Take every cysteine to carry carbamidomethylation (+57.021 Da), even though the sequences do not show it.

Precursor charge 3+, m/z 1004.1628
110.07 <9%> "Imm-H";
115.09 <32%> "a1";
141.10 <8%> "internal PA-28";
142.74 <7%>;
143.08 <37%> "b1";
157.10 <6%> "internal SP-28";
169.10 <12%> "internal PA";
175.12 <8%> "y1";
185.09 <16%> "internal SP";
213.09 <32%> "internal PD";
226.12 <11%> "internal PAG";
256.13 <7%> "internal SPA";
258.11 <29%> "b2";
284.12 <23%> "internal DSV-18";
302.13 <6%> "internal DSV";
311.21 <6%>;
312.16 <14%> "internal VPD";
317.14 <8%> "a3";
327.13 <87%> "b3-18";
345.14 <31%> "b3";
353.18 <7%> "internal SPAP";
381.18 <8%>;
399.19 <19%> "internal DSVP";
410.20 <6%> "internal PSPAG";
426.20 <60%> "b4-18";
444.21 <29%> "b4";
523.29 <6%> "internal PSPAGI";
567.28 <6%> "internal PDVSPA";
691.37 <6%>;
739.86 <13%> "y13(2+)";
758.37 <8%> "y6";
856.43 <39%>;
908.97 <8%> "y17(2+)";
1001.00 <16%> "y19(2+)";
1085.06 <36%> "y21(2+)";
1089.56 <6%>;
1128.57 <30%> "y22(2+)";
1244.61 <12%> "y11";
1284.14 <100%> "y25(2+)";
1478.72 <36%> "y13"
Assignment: (carb)-VDSVPDVSPAPSPAGIPHGSQTIGNHFQR
Certainty: toss-up
Not ruled out: nothing close
Observed mass: 3009.467 Da

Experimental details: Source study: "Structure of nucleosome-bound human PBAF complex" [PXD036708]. The sample originates from Homo sapiens. Sample details: strain: Expi293F; material: purified recombinant PBAF complex bound to acetylated nucleosome; treatment: DSS cross-linking with ADP-BeF3. Protease: trypsin. Measured on Q Exactive (HCD).